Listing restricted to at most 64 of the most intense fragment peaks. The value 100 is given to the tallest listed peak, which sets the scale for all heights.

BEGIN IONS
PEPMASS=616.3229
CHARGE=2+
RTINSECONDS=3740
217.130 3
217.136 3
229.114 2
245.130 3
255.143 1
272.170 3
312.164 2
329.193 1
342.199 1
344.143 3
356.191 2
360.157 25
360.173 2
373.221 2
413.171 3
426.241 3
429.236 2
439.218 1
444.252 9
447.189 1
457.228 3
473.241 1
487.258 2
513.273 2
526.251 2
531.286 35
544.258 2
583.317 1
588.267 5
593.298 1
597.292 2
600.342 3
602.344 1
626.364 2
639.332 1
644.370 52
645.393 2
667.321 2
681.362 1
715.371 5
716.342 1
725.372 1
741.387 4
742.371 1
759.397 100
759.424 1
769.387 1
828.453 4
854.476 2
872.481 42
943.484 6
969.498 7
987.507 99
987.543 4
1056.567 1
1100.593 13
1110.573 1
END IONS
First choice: MLDIDLSATPR
Certainty: near certain, 99%
Other contenders: nothing close
Mods: none
Molecular formula: C52H90N14O18S
Calculated mass: 1230.6278 Da
Mass error: +2.8 ppm
Matched intensity: 87%
Bonds covered: 9 of 10
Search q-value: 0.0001
Protein match: Hemopexin (hpxb, A0A8C7SZC7)
Protein positions: 373-383
Observed mass: 1230.631 Da
Order not shown by the fragments: P10-R11
Assigned peaks: 759.40 -> y7; 987.51 -> y9; 644.37 -> y6; 872.48 -> y8; 531.29 -> y5; 360.16 -> b3; 1100.59 -> y10; 444.25 -> y4; 969.50 -> y9-H2O; 588.27 -> b5; 741.39 -> y7-H2O; 344.14 -> internal DID; 272.17 -> y2; 457.23 -> internal LDID; 217.14 -> a2; 426.24 -> y4-H2O; 245.13 -> b2; 513.27 -> y5-H2O; 626.36 -> y6-H2O; 356.19 -> y3-NH3; 854.48 -> y8-H2O; 373.22 -> y3; 342.20 -> internal LDI; 742.37 -> y7-NH3; 473.24 -> b4; 255.14 -> y2-NH3

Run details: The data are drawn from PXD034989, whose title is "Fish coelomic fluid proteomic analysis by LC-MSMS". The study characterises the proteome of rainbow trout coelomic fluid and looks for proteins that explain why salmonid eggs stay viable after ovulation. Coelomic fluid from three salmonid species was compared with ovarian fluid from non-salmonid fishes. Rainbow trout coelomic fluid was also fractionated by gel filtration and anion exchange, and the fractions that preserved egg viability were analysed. The digestion used trypsin. Acquisition was done on timsTOF Pro.